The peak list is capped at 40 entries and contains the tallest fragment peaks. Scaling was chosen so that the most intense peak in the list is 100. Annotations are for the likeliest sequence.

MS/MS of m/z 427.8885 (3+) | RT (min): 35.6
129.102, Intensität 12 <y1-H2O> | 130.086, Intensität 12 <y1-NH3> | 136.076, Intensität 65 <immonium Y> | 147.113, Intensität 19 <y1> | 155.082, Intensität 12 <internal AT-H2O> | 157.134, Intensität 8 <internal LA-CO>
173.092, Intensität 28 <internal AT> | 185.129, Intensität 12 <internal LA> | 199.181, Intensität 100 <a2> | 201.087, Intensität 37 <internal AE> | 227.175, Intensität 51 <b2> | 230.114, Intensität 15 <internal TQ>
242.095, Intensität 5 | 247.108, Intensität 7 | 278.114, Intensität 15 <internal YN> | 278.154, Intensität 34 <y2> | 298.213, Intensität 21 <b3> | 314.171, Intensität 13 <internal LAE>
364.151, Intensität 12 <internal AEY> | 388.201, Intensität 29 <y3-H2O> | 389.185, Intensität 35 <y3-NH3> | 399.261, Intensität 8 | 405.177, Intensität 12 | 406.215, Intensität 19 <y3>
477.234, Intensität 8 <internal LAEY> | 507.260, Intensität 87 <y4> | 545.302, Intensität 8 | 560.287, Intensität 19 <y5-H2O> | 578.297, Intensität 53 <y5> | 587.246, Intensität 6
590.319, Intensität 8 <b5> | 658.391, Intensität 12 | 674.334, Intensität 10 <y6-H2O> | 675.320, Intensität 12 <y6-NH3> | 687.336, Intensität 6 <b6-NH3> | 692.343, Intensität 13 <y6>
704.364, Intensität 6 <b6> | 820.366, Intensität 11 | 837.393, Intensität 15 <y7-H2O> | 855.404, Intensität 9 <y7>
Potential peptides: {"LLAEYNATQMK": "confident"}
PTMs: none
Theoretical neutral mass: 1280.6435 Da
Intensity explained: 92%
Bonds covered: 9 of 10
Measured neutral mass: 1280.644 Da
Order not shown by the fragments: none

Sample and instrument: The sample was prepared from Homo sapiens. The digesting enzyme was trypsin. Dissociation method: HCD.